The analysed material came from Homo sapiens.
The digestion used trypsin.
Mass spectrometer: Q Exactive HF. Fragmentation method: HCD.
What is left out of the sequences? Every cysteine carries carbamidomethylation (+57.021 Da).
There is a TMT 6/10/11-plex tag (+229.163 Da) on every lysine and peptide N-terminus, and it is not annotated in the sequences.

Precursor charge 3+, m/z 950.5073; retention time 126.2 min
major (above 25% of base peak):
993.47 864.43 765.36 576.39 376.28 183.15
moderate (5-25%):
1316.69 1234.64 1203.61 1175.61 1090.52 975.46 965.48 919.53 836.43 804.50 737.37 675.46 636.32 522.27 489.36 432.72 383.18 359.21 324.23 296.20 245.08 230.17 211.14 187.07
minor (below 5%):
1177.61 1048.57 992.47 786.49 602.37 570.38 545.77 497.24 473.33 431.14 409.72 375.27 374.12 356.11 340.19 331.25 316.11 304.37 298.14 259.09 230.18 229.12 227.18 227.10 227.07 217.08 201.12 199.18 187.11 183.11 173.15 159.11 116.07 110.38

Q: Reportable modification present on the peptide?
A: None.

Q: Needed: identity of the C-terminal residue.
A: It is lysine (K).

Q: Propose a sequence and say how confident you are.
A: EYNEVEPIILSVGEEDEVSIK
P(correct): 0.99

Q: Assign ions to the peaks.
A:
- b6, 993.47
- b4, 765.36
- y1, 376.28
- y3, 576.39
- b5, 864.43
- int(PI-CO), 183.15
- int(PI), 211.14
- b8, 1203.61
- tag ion, 230.17
- y2, 489.36
- y4, 675.46
- b3, 636.32
- y9, 1234.64
- a4, 737.37
- int(PII), 324.23
- a6, 965.48
- a5, 836.43
- int(GE), 187.07
- y6, 919.53
- y5, 804.50
- b1, 359.21
- int(ED), 245.08
- b7, 1090.52
- a8, 1175.61
- b2, 522.27
- b9, 1316.69
- b6-H2O, 975.46
- int(II-CO), 199.18
- int(LS), 201.12
- y8, 1177.61
- int(GEE), 316.11
- y7, 1048.57
- int(EED-H2O), 356.11
- int(GEED), 431.14
- int(LS-H2O), 183.11
- y5-H2O, 786.49
- int(EP), 227.10
- int(EV), 229.12
- int(ED-H2O), 227.07
- int(EED), 374.12
- int(EE), 259.09
- int(SV), 187.11
- int(II), 227.18
- int(SV-CO), 159.11
- int(EPI), 340.19
- int(ED-CO), 217.08

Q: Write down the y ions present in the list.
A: y1, y2, y3, y4, y5, y6, y7, y8 and y9.

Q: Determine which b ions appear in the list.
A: b1, b2, b3, b4, b5, b6, b7, b8 and b9.

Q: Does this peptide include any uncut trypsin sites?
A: No, none.

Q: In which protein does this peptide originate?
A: GDP-L-fucose synthase (GFUS, Q13630), residues 233 to 253.